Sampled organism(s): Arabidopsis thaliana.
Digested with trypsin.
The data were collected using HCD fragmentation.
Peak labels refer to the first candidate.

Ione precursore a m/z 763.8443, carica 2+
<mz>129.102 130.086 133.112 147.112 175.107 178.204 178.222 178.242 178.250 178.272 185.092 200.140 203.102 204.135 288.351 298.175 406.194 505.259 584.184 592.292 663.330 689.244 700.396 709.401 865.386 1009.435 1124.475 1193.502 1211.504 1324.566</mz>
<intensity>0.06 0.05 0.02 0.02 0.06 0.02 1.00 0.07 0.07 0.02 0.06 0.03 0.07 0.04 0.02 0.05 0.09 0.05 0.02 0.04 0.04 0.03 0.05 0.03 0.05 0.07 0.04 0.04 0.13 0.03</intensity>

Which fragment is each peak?
y1 +K 147.112, y2 +G 204.135, y4 +SD 406.194, y5 +V 505.259, y6 +S 592.292, y7 +A 663.330, y9 +SD 865.386, y11 +GS 1009.435, y12 +D 1124.475, y13 +S 1211.504, y14 +I 1324.566, b2 +TT 203.102, y1-H2O 129.102, y1-NH3 130.086, y13-H2O 1193.502, b2-H2O 185.092, b3-H2O 298.175, a2 175.107

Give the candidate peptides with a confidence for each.
TTISDGSSDASVSDGK [99%]

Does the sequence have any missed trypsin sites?
It has none.

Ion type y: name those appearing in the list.
y1, y2, y4, y5, y6, y7, y9, y11, y12, y13 and y14.

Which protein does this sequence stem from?
tRNA (guanine(37)-N1)-methyltransferase (AT9943_LOCUS13765, A0A7G2ERT9), residues 554 to 569 (other genes whose proteins hold it: 2).

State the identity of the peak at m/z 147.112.
Assignment for m/z 147.112: y1, i.e. the last residue (K), charge 1+.